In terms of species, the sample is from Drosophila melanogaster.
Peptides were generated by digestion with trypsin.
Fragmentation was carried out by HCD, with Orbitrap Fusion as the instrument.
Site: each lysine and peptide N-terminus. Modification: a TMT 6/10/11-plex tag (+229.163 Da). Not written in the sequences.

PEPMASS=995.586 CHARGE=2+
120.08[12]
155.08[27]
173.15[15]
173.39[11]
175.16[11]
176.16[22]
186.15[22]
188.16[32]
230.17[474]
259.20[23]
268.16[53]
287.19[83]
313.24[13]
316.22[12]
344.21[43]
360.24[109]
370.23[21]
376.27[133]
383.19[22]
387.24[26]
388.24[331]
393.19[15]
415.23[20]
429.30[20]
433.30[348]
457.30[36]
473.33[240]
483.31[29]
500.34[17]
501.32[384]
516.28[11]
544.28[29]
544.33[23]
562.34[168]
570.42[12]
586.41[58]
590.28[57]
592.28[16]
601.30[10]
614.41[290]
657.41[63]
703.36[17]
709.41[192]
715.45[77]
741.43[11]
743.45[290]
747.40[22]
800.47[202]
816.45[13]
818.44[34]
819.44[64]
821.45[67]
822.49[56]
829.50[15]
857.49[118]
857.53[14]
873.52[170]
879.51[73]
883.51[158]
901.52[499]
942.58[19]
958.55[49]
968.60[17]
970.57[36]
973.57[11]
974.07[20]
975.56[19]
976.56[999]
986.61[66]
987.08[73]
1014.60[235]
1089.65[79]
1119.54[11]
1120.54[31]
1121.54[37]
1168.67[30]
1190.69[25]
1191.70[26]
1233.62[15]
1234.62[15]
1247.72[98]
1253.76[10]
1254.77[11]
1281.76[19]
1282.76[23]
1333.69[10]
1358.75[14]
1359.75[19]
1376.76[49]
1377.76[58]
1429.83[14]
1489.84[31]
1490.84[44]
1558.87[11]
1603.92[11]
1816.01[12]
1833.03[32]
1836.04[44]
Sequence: GTILEGTIPGLFEGK
Confidence: 0.99
Could also be: -
Share of listed intensity explained: 82%; Protein: Ubiquitin carboxyl-terminal hydrolase 7 (Usp7, Q9VYQ8); Location: 340-354; Taxon: Drosophila melanogaster; Neutral mass: 1989.157 Da; Order taken from the database: none
Fragment annotation:
376.27,y1
433.30,y2
562.34,y3
709.41,y4
822.49,y5
879.51,y6
976.56,y7
1089.65,y8
1190.69,y9
1247.72,y10
1376.76,y11
1489.84,y12
287.19,b1
388.24,b2
501.32,b3
614.41,b4
743.45,b5
800.47,b6
901.52,b7
1014.60,b8
1168.67,b10
1281.76,b11
544.33,y3-18
958.55,y7-18
1358.75,y11-18
370.23,b2-18
483.31,b3-18
883.51,b7-18
259.20,a1
360.24,a2
473.33,a3
586.41,a4
715.45,a5
873.52,a7
1253.76,a11
155.08,int. PG
268.16,int. IPG
415.23,int. PGLF
544.28,int. PGLFE
601.30,int. PGLFEG
120.08,imm(F)
230.17,intact tag
1191.70,y9 iso1
1254.77,a11 iso1
1282.76,b11 iso1
1359.75,y11-18 iso1
1377.76,y11 iso1
1490.84,y12 iso1